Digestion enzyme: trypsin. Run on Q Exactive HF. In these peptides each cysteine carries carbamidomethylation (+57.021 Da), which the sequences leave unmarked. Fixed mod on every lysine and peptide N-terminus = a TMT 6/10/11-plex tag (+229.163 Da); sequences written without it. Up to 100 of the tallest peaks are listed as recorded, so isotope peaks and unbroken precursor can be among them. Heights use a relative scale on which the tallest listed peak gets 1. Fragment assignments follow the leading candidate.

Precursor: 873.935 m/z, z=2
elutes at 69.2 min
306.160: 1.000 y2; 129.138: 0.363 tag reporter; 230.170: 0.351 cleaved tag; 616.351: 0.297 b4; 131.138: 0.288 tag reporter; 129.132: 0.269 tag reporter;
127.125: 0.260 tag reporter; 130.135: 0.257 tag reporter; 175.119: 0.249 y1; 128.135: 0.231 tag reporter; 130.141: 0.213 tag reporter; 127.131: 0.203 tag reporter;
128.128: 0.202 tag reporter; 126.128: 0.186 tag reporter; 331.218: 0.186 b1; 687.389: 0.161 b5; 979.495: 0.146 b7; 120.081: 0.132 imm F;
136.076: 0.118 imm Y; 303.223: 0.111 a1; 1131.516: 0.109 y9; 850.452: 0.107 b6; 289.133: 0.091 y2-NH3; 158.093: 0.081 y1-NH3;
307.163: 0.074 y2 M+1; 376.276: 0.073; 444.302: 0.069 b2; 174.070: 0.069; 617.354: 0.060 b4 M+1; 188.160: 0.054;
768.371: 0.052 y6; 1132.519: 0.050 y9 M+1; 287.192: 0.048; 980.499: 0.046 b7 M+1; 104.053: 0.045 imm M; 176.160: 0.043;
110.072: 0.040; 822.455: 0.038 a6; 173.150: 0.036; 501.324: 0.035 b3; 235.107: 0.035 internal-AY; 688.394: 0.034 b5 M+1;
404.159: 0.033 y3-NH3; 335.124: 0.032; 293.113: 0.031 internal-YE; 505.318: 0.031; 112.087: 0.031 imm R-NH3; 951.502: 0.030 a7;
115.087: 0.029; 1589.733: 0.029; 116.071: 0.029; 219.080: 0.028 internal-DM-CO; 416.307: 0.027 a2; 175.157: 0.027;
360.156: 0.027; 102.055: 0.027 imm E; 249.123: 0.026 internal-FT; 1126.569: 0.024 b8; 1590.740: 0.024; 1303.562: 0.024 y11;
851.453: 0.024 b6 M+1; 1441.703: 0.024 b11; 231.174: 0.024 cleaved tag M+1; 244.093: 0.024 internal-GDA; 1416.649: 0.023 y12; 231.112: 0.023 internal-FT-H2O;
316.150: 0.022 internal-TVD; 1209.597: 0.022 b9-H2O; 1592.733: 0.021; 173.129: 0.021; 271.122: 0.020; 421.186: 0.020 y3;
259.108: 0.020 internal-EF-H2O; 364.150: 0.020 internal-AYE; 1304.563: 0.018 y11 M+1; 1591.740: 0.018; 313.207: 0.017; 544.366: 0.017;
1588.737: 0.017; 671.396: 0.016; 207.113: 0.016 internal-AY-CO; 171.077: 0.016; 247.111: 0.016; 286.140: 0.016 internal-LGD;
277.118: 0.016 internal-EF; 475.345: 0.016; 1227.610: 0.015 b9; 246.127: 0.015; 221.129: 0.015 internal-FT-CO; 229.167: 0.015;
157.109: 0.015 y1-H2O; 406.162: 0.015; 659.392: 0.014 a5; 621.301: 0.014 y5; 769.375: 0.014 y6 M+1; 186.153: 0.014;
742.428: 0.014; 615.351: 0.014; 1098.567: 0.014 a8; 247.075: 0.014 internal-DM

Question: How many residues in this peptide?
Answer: 13 residues in total.

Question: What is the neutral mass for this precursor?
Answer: 1745.855 Da, the result of (m/z minus 1.00728) times 2.

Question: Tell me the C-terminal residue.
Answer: R (arginine).

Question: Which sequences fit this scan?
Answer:
* TLGDAYEFTVDMR, probability 99%

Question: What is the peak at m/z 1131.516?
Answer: The ion at m/z 1131.516 is y9, corresponding to the last 9 residues (AYEFTVDMR), charge 1+.

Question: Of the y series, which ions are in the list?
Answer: y1, y2, y3, y5, y6, y9, y11 and y12.

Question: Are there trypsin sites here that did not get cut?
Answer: No missed sites.

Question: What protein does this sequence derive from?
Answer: Heat shock protein beta-7 (Hspb7, P35385), residues 76 to 88.